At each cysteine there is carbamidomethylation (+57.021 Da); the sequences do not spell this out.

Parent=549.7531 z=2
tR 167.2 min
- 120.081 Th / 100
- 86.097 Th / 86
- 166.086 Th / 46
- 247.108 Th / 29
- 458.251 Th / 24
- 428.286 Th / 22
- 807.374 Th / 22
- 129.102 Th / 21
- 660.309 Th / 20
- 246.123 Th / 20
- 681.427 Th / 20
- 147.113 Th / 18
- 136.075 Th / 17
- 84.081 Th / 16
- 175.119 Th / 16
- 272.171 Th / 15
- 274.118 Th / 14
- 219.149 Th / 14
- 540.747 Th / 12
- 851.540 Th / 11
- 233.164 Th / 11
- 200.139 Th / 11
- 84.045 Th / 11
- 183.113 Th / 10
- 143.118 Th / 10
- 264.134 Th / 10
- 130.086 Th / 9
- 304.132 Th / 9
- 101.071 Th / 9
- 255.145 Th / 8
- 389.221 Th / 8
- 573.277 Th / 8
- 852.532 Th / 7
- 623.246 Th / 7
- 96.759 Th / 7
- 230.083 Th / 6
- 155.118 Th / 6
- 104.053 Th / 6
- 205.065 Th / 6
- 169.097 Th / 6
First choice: QYFSDWPR [very strong, 99%]
Calculated mass: 1097.4930 Da; Matched intensity: 41%; Cleavages seen: 6 of 7; Source protein: HP domain-containing protein (TRIADDRAFT_54421, B3RRZ6); Neutral mass: 1097.492 Da; Order not fixed by the main ion series: Q1-Y2
Peak labels:
- 120.081 Th / 100 imm(F)
- 86.097 Th / 86 unknown
- 166.086 Th / 46 unknown
- 247.108 Th / 29 unknown
- 458.251 Th / 24 y3+
- 428.286 Th / 22 unknown
- 807.374 Th / 22 y6+
- 129.102 Th / 21 unknown
- 660.309 Th / 20 y5+
- 246.123 Th / 20 unknown
- 681.427 Th / 20 unknown
- 147.113 Th / 18 unknown
- 136.075 Th / 17 imm(Y)
- 84.081 Th / 16 unknown
- 175.119 Th / 16 y1+
- 272.171 Th / 15 y2+
- 274.118 Th / 14 b2-H2O+
- 219.149 Th / 14 unknown
- 540.747 Th / 12 prec-H2O++
- 851.540 Th / 11 unknown
- 233.164 Th / 11 unknown
- 200.139 Th / 11 unknown
- 84.045 Th / 11 imm(Q-NH3)
- 183.113 Th / 10 unknown
- 143.118 Th / 10 unknown
- 264.134 Th / 10 a2+
- 130.086 Th / 9 unknown
- 304.132 Th / 9 unknown
- 101.071 Th / 9 a1+
- 255.145 Th / 8 y2-NH3+
- 389.221 Th / 8 unknown
- 573.277 Th / 8 y4+
- 852.532 Th / 7 unknown
- 623.246 Th / 7 b5-H2O+
- 96.759 Th / 7 unknown
- 230.083 Th / 6 unknown
- 155.118 Th / 6 unknown
- 104.053 Th / 6 unknown
- 205.065 Th / 6 unknown
- 169.097 Th / 6 unknown

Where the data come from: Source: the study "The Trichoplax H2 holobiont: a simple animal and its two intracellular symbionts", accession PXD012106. Biological source: Trichoplax sp. H2. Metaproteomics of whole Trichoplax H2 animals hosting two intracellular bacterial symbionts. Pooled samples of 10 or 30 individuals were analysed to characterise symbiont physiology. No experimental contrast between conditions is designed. Sample details: material: whole animals. Proteolytic enzyme: trypsin. MS2 spectra: HCD, acquired on Q Exactive.